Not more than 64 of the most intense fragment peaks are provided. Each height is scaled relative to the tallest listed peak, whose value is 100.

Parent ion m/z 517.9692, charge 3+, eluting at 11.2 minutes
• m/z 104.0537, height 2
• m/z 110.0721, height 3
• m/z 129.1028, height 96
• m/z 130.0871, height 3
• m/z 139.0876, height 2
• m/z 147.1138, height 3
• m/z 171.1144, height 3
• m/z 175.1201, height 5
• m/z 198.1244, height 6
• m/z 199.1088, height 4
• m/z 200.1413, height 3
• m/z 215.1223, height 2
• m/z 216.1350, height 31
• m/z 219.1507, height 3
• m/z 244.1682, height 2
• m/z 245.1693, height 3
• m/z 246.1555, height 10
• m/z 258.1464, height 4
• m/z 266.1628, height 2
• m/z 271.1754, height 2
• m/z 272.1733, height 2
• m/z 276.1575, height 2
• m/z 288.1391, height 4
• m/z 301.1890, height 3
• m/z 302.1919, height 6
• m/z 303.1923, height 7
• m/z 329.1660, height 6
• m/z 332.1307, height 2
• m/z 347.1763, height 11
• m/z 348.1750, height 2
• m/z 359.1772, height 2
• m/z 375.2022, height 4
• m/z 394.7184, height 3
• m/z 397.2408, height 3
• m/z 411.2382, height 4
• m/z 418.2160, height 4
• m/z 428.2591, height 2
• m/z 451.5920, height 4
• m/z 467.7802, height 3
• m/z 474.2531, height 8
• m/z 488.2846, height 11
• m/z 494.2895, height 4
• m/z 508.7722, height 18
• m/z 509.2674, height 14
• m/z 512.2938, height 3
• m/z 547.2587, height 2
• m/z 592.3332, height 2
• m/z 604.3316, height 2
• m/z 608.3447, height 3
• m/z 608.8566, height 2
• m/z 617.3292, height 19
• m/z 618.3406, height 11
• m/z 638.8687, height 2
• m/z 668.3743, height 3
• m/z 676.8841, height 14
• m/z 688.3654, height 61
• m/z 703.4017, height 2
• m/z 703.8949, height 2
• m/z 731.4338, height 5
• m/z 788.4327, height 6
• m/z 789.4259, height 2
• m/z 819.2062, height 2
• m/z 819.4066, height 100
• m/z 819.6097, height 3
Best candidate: AKHKENLLDKVEK
Conf.: highly likely
Modified residues: none | Precursor mass error: +5.0 ppm | Source protein: Ferredoxin (SAMN02745219_02238, A0A1M6I7X9) | Residues: 12-24 | Precursor neutral mass: 1550.886 Da | Order not fixed by the main ion series: H3-L7, D9-V11
Matched peaks: 147.1138 y1+ | 276.1575 y2+ | 731.4338 y6+ | 676.8841 y11++ | 451.5920 y11+++ | 494.2895 y12+++ | 200.1413 b2+ | 411.2382 b7++ | 467.7802 b8++ | 703.4017 b12++ | 129.1028 y1-H2O+ | 130.0871 y1-NH3+ | 258.1464 y2-H2O+ | 668.3743 y11-NH3++ | 512.2938 precursor-NH3+++ | 110.0721 immonium H
Another precursor seems to contribute: SKMAEIEAR (2+, m/z 517.77): 175.1201 y1+ | 216.1350 b2+ | 246.1555 y2+ | 347.1763 b3+ | 375.2022 y3+ | 418.2160 b4+ | 488.2846 y4+ | 547.2587 b5+ | 617.3292 y5+ | 688.3654 y6+ | 819.4066 y7+

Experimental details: The sample was obtained from Desulfofundulus sp. TPOSR. The sample: strain: TPOSR (DSM 110707); genome: GCF_011393055.1; material: cells; treatment: lactate (20 mM) as electron donor; time: mid-exponential phase. Enzymatic digestion was performed using trypsin. The spectra come from Orbitrap Exploris 480, and fragmentation was by HCD.